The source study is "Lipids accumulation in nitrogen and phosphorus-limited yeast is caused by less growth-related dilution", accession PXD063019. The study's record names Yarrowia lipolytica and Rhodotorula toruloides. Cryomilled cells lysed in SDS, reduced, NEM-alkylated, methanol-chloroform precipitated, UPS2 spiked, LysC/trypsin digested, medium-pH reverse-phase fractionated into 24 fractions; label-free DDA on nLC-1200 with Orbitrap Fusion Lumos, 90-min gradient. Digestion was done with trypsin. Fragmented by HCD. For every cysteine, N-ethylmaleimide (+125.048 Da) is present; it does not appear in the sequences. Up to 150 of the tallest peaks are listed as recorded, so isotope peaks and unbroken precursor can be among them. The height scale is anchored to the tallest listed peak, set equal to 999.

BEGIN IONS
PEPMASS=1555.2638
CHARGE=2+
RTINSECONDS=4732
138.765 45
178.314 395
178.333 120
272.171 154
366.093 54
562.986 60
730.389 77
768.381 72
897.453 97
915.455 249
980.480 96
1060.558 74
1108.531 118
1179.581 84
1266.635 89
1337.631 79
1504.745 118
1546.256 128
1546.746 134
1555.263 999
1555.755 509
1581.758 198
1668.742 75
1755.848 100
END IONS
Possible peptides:
  TPPLSANSFPTQLSSPFASAGASYQTTQPR	0.90
Modifications: none | Cleavages seen: 11 of 29 | Protein match: BY PROTMAP: gi|472587919|gb|EMS25415.1| high-glucose-regulated protein 8 [Rhodosporidium toruloides NP11] gi|647401579|emb|CDR47920.1| RHTO0S15e03664g1_1 [Rhodosporidium toruloides] (FGENESH: predicted gene_7.387, A0A0K3CLQ6) | Measured neutral mass: 3108.513 Da | Order taken from the database: P2-S8, P10-L13, P16-F17, A18-S19, G21-A22, S23-Y24, Q25-Q28, P29-R30
Fragment annotation: y2 = 272.171; y6 = 730.389; b8 = 768.381; b9-H2O = 897.453; b9 = 915.455; y8 = 980.480; y10 = 1108.531; y11 = 1179.581; y13 = 1337.631; y29++ = 1504.745; precursor-H2O++ = 1546.256; precursor-H2O++ isotope = 1546.746; precursor++ = 1555.263; precursor++ isotope = 1555.755; y15 = 1581.758; y17 = 1755.848